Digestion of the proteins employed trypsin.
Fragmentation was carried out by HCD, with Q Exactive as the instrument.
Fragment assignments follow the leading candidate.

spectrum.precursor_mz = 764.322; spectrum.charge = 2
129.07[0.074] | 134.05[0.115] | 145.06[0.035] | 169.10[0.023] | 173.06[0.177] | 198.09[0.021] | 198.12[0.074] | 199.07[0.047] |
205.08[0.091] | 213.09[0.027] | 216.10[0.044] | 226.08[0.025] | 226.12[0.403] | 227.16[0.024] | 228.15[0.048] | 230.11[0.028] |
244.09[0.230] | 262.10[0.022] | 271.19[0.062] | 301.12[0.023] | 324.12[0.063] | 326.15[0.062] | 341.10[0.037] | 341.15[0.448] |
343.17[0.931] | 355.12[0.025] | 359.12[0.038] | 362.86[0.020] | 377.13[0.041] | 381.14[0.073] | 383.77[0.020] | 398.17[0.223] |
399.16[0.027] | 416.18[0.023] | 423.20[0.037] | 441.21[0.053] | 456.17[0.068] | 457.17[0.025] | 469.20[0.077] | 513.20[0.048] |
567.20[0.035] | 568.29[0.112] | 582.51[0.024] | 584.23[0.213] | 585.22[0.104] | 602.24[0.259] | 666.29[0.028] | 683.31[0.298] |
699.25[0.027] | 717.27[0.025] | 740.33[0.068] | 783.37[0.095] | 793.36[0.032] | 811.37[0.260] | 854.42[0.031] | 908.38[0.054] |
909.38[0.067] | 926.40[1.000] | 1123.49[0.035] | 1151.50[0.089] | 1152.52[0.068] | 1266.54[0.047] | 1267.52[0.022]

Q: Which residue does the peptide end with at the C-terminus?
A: It is aspartate (D).

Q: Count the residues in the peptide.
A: Its length is 15 residues.

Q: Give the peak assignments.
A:
y1 134.05
y2 205.08
y3 262.10
y4 377.13
y6 602.24
y7 717.27
b2 228.15
b3 343.17
b5 568.29
b6 683.31
b7 740.33
b8 811.37
b9 926.40
b11 1151.50
b12 1266.54
y3-H2O 244.09
y4-H2O 359.12
y6-H2O 584.23
y6-NH3 585.22
y7-H2O 699.25
b3-NH3 326.15
b4-NH3 423.20
b6-NH3 666.29
b8-H2O 793.36
b9-H2O 908.38
b9-NH3 909.38
a8 783.37
internal-GA 129.07
internal-DG-CO 145.06
internal-DG 173.06
internal-PQ-CO 198.12
internal-DP 213.09
internal-PQ 226.12
internal-QDG 301.12
internal-DPQ 341.15
internal-PQDG 398.17
internal-DPQD 456.17
internal-PQDGA 469.20

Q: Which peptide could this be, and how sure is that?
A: RADPQDGADPQDGAD (prob. 99%)

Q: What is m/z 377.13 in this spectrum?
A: Ion y4 is the peak at m/z 377.13: the last 4 residues (DGAD), charge 1+.

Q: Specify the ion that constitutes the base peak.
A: Peak m/z 926.40 -> b9: the first 9 residues (RADPQDGAD), charge 1+.